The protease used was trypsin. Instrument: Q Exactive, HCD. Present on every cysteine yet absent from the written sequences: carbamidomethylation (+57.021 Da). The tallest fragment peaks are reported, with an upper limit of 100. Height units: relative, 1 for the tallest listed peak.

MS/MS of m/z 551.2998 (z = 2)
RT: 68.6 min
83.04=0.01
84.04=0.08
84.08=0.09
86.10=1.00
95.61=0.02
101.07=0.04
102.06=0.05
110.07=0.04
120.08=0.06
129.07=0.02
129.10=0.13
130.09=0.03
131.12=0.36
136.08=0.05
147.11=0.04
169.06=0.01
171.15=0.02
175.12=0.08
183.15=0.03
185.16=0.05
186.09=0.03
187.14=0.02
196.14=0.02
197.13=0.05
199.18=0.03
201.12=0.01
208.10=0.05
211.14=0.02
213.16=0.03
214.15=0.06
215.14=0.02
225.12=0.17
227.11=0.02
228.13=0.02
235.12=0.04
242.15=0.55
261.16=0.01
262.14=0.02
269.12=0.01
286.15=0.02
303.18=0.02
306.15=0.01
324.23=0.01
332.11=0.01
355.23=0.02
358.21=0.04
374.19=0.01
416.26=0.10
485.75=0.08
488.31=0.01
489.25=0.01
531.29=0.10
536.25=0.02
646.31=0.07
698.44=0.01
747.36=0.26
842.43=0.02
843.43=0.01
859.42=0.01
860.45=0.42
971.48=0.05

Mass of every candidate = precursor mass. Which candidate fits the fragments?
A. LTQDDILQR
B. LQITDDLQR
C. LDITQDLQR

B, peptide LQITDDLQR. The b and y ions that match come to 4 for A, 10 for B and 4 for C.

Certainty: 99%
Annotation: 84.04 = imm. Q-NH3, 86.10 = imm. L/I, 101.07 = imm. Q, 175.12 = y1, 187.14 = IT-CO internal, 197.13 = IT-H2O internal, 214.15 = a2, 215.14 = IT internal, 225.12 = b2-NH3, 242.15 = b2, 286.15 = y2-NH3, 303.18 = y2, 332.11 = TDD internal, 355.23 = b3, 374.19 = y6++, 416.26 = y3, 485.75 = y8-H2O++, 531.29 = y4, 646.31 = y5, 747.36 = y6, 842.43 = y7-H2O, 843.43 = y7-NH3, 860.45 = y7, 971.48 = y8-NH3